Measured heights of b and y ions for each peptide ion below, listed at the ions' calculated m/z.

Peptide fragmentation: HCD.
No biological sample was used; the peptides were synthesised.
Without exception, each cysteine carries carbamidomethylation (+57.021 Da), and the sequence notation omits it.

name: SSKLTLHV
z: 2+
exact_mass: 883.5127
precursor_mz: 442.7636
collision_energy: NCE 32
msms:
  255.145: 100  # y2+
  582.361: 69  # y5+
  469.277: 37  # y4+
  630.382: 27  # b6+
  355.732: 26  # y6++
  710.456: 22  # y6+
  399.248: 21  # y7++
  384.224: 20  # b7++
  368.229: 19  # y3+
  416.250: 17  # b4+
  175.071: 16  # b2+
  517.298: 14  # b5+
  118.086: 12  # y1+
  303.166: 8  # b3+
  767.441: 8  # b7+
  797.488: 4  # y7+

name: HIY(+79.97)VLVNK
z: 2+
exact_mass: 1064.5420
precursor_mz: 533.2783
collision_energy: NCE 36
msms:
  593.248: 100  # b4+
  706.332: 88  # b5+
  494.180: 65  # b3+
  261.156: 56  # y2+
  251.150: 50  # b2+
  147.113: 32  # y1+
  805.401: 16  # b6+
  360.224: 11  # y3+
  815.406: 11  # y6+
  473.308: 5  # y4+
  928.490: 5  # y7+
  572.377: 3  # y5+
  919.444: 3  # b7+

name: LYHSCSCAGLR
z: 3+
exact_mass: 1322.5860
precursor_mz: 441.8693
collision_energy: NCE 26
msms:
  416.262: 100  # y4+
  345.224: 81  # y3+
  576.292: 30  # y5+
  605.758: 26  # y10++
  748.308: 15  # b6+
  175.119: 14  # y1+
  524.227: 11  # y9++
  663.324: 9  # y6+
  288.650: 8  # y5++
  661.276: 7  # b5+
  910.387: 7  # y8+
  288.203: 6  # y2+
  331.142: 6  # b5++
  374.658: 6  # b6++
  454.673: 6  # b7++
  908.339: 6  # b7+
  208.634: 4  # y4++
  501.246: 3  # b4+
  412.181: 1  # y7++
  490.192: 1  # b8++

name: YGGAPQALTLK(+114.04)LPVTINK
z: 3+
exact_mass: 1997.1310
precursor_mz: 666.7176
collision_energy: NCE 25
msms:
  825.501: 100  # y14++
  671.409: 77  # y6+
  278.114: 31  # b3+
  918.041: 30  # y17++
  349.151: 28  # b4+
  570.361: 22  # y9++
  784.493: 22  # y7+
  889.530: 20  # y16++
  221.092: 17  # b2+
  758.383: 15  # b8+
  336.208: 13  # y6++
  261.156: 10  # y2+
  475.287: 10  # y4+
  620.885: 10  # y10++
  1026.631: 10  # y8+
  513.819: 9  # y8++
  645.299: 8  # b7+
  607.830: 6  # b11++
  861.020: 6  # y15++
  1240.762: 6  # y10+
  859.431: 5  # b9+
  392.750: 4  # y7++
  574.262: 4  # b6+
  664.372: 4  # b12++
  972.515: 4  # b10+
  1139.715: 4  # y9+
  374.240: 3  # y3+
  574.356: 3  # y5+
  677.427: 3  # y11++
  712.945: 3  # y12++
  147.113: 2  # y1+
  1214.653: 2  # b11+
  1327.737: 2  # b12+
  1353.846: 2  # y11+
  1424.884: 2  # y12+
  446.203: 1  # b5+
  776.975: 1  # y13++

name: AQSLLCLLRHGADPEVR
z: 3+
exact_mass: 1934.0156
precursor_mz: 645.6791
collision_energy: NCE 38
msms:
  500.283: 100  # y4+
  274.187: 38  # y2+
  175.119: 18  # y1+
  200.103: 18  # b2+
  868.467: 12  # y15++
  1036.528: 10  # y9+
  287.135: 8  # b3+
  711.867: 8  # y12++
  768.409: 8  # y13++
  1149.612: 6  # y10+
  880.427: 4  # y8+
  518.768: 3  # y9++
  631.852: 3  # y11++
  743.368: 3  # y7+
  824.951: 3  # y14++
  575.310: 2  # y10++